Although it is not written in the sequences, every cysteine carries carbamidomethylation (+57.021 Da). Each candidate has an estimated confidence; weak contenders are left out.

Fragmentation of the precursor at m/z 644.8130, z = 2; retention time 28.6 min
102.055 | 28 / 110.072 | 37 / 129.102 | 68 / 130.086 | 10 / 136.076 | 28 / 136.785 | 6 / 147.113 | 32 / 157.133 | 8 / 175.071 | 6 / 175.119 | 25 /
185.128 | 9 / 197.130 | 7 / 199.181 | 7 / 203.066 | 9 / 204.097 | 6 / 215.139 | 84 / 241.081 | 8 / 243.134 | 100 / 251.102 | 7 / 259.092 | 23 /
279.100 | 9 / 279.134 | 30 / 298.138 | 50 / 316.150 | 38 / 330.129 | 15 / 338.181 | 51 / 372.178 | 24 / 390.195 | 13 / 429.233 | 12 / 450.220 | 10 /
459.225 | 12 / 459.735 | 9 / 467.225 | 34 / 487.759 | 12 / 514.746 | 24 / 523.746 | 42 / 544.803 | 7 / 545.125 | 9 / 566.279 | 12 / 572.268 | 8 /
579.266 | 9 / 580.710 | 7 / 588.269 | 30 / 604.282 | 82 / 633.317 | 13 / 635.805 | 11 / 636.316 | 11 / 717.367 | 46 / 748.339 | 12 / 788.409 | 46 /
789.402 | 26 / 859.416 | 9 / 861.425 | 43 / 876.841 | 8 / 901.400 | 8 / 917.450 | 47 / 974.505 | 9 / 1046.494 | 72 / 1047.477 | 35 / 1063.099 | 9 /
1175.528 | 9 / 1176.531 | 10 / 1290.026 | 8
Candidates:
1. LEEEALHEYR	99%
Mods: none; Elemental formula: C56H85N15O20; Intensity explained: 62%; Source protein: Ankyrin repeat domain-containing protein 11 (ANKRD11, Q6UB99); Position in protein: 1284-1293; Taxon: Homo sapiens; Neutral mass: 1287.611 Da
Assigned peaks: {"imm E": 102.06, "imm H": 110.07, "imm Y": 136.08, "AL-CO internal": 157.13, "y1+": 175.12, "AL internal": 185.13, "a2+": 215.14, "EE-H2O internal": 241.08, "b2+": 243.13, "EE internal": 259.09, "EEA internal": 330.13, "y2+": 338.18, "b3+": 372.18, "y7-H2O++": 450.22, "y7++": 459.23, "y3+": 467.23, "y8-H2O++": 514.75, "y8++": 523.75, "y9-H2O++": 579.27, "y9++": 588.27, "y4+": 604.28, "precursor-H2O++": 635.81, "y5+": 717.37, "y6+": 788.41, "y7+": 917.45, "y8+": 1046.49, "y9+": 1175.53, "y9+ 13C": 1176.53}

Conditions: Taxonomy: Homo sapiens. Conditions of this sample: strain: LoVo. The digestion used trypsin. Fragmentation mode: HCD.